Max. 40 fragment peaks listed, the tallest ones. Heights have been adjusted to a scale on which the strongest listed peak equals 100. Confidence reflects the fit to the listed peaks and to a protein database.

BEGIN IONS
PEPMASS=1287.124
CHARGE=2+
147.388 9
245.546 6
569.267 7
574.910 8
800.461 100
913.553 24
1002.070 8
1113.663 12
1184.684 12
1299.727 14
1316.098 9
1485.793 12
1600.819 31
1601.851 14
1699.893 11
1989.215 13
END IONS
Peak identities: y7 800.461, y8 913.553, y10 1113.663, y12 1299.727, y14 1485.793, y15 1600.819, y16 1699.893
Sequence: AALEDDMQVDGEDASLLPNSLTIR [90%]
Mods: none
Elemental formula: C107H177N29O42S
Calculated mass: 2572.2327 Da
Intensity explained: 70%
Bonds covered: 7 of 23
From protein: Guanine nucleotide-binding protein-like 3 homolog (LOC113502427, A0A7E5WGH2)
Position in protein: 477-500
Residues the ladder does not order: A1-Q8, G11-E12, D13-A14, S15-L16, P18-R24

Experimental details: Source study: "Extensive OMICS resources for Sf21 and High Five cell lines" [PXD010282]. The study covers Spodoptera frugiperda and Trichoplusia ni. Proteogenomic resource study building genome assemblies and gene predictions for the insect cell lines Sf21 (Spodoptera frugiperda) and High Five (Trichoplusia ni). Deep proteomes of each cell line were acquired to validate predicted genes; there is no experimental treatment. The protease used was trypsin. Processing: isotope clusters collapsed and converted to charge 1; other peaks left as measured.